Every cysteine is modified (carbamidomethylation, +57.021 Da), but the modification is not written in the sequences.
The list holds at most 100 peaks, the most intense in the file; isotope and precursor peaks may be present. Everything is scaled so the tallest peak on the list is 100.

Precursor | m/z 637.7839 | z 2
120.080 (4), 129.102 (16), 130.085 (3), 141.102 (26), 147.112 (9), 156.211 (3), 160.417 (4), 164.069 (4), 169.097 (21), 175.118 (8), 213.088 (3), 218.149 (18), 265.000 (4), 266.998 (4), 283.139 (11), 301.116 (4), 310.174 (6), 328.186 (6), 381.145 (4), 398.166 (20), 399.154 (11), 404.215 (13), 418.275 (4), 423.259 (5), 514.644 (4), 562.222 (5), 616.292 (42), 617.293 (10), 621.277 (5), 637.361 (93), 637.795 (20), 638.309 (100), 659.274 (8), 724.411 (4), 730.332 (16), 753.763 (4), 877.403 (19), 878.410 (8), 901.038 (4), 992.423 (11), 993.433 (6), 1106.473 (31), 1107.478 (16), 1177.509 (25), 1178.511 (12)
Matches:
* PANDFNPDADAK - 0.99
Elemental formula: C54H79N15O21
Error: -3.3 ppm
Matched intensity: 53%
Backbone bonds with an ion: 9 of 11
Source protein: Annexin A6 (ANXA6, P08133)
Position in protein: 359-370
Observed mass: 1273.553 Da
Assigned peaks:
imm(F)	120.08
y1-H2O	129.10
y1-NH3	130.09
a2	141.10
y1	147.11
b2	169.10
internal PD	213.09
y2	218.15
b3	283.14
b4	398.17
y4	404.22
y6	616.29
y6 M+1	617.29
b6	659.27
y7	730.33
y8	877.40
y8 M+1	878.41
y9	992.42
y9 M+1	993.43
y10	1106.47
y10 M+1	1107.48
y11	1177.51
y11 M+1	1178.51

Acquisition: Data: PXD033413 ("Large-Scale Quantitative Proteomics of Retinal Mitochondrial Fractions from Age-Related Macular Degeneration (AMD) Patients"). The sample material stems from Homo sapiens. Sample details: material: retinal pigment epithelium, organelle-enriched fraction; clinical group: early AMD (Minnesota Grading System stage 2). The proteins underwent trypsin digestion. Run on Orbitrap Fusion Lumos.